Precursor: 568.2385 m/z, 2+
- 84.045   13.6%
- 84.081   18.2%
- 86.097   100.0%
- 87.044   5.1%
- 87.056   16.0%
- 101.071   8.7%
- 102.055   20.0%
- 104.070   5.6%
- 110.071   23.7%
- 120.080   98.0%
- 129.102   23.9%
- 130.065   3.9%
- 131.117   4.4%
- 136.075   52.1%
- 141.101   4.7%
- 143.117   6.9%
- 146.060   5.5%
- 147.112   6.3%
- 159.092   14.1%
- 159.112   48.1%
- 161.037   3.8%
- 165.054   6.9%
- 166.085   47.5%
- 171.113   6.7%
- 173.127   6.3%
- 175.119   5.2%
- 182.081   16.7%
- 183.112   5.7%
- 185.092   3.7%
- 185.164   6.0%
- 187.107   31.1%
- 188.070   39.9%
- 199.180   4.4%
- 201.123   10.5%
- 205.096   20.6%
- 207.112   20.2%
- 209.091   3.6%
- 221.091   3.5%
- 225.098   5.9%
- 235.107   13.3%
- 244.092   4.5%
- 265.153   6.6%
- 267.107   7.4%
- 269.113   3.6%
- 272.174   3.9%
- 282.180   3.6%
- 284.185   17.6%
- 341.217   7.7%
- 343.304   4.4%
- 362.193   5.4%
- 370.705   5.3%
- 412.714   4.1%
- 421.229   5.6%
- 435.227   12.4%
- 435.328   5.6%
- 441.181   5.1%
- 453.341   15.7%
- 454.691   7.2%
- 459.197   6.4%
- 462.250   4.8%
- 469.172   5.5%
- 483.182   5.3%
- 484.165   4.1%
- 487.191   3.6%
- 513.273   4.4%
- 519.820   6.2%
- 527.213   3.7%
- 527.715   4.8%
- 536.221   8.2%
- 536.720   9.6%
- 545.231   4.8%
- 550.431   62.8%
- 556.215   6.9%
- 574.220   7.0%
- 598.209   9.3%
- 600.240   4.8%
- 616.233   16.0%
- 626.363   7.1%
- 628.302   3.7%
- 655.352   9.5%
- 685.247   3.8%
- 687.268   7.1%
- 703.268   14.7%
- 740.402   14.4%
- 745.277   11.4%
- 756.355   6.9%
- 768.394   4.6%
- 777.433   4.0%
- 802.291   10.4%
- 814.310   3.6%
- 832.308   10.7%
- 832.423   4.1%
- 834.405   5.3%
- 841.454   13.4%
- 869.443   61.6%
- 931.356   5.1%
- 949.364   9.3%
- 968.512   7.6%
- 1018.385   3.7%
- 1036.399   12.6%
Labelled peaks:
ion	m/z
y1 +W	205.096
y4 +HEE	600.240
y5 +S	687.268
y6 +D	802.291
y7 +F	949.364
y8 +S	1036.399
b2 +VS	187.107
y8-H2O	1018.385
a2	159.112
internal DSHE	469.172
internal SHEE	483.182
internal FDSH	487.191
immonium E-H2O	84.045
immonium E	102.055
immonium H	110.071
immonium F	120.080
immonium W	159.092
Top hit: VSFDSHEEW (99%)
PTMs: none
Elemental formula: C51H66N12O18
Explained intensity: 26%
Backbone bonds with an ion: 6 of 8
Species: Homo sapiens
Measured neutral mass: 1134.462 Da
Order taken from the database: H6-E8

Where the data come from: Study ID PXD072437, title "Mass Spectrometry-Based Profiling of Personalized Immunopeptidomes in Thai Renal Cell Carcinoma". Derived from Homo sapiens. Sample details: material: kidney tumour tissue; clinical group: renal cell carcinoma; extract: HLA class I immunopeptides (W6/32 immunoprecipitation); fraction: 3. No digest: the peptides were measured without adding a protease. Run on Q Exactive HF.